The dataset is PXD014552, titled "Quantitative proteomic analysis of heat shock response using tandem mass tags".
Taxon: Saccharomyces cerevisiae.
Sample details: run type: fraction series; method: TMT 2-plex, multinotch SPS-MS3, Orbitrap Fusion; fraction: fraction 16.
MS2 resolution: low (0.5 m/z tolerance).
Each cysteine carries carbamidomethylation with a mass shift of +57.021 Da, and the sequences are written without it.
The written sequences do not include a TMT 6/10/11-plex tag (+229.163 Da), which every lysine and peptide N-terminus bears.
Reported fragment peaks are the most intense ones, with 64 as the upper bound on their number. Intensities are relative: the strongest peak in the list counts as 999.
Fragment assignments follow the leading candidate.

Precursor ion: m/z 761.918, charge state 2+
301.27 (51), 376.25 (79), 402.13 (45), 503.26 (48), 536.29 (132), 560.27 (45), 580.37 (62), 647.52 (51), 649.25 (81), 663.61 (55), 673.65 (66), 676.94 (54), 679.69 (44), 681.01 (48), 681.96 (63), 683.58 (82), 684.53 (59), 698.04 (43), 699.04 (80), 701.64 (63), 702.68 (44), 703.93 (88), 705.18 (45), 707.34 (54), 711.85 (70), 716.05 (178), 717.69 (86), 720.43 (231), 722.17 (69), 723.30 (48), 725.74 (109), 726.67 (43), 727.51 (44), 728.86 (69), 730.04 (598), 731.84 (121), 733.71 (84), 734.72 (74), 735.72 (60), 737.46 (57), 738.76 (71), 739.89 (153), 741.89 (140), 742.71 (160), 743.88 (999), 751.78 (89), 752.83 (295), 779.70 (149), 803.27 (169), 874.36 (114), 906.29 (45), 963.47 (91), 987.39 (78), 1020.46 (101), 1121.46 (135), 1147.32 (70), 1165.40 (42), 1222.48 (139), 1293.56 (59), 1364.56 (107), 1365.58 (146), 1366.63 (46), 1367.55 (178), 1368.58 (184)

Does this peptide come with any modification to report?
No.

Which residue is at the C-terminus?
The residue is lysine (K).

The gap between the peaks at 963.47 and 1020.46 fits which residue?
They sit 56.99 apart, and that matches glycine (G) (residue mass 57.02).

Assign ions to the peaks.
| m/z | ion |
|---|---|
| 301.27 | b1 |
| 376.25 | y1 |
| 402.13 | b2 |
| 503.26 | b3 |
| 536.29 | y2 |
| 560.27 | b4 |
| 649.25 | y3 |
| 720.43 | y4 |
| 752.83 | p-H2O^2+ |
| 803.27 | b7 |
| 874.36 | b8 |
| 906.29 | y6 |
| 963.47 | y7 |
| 987.39 | b9 |
| 1020.46 | y8 |
| 1121.46 | y9 |
| 1222.48 | y10 |

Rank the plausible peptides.
  ATTGGGEALCK, probability 99%

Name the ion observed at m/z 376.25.
The signal at m/z 376.25 corresponds to y1, namely the last residue (K), charge 1+.